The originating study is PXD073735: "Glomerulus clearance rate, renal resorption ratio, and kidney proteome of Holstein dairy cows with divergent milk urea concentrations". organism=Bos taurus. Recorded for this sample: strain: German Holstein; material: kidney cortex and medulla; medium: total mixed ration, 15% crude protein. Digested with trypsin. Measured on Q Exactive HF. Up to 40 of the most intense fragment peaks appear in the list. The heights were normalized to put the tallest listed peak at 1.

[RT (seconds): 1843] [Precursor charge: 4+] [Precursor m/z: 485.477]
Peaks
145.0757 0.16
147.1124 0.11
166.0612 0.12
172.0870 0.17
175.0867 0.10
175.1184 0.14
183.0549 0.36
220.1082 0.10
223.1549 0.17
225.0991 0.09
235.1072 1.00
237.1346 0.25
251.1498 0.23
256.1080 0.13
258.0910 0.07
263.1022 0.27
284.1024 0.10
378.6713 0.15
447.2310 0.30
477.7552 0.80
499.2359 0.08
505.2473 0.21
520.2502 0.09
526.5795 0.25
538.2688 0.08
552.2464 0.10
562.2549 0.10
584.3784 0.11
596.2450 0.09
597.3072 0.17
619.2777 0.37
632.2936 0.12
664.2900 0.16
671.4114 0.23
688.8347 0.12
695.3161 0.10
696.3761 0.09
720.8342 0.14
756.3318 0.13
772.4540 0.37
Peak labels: 175.1184 y1, 447.2310 y4, 562.2549 y5, 619.2777 y6, 756.3318 y7, 378.6713 y7²⁺, 552.2464 y10²⁺, 664.2900 y12²⁺, 720.8342 y13²⁺, 526.5795 y14³⁺, 263.1022 b2, 520.2502 y10-CH4SO²⁺, 632.2936 y12-CH4SO²⁺, 688.8347 y13-CH4SO²⁺, 235.1072 a2, 223.1549 int(HL-CO), 225.0991 int(SH), 237.1346 int(VH), 251.1498 int(HL)
What it could be:
- DFVHLSHSM[Oxidation]LHGDGTNR (99%)
PTMs: oxidation on M9
Theoretical neutral mass: 1937.8802 Da
Matched intensity: 53%
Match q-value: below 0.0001
Organism: Bos taurus
Order not shown by the fragments: D1-F2, S6-H7, S8-L10, G14-N16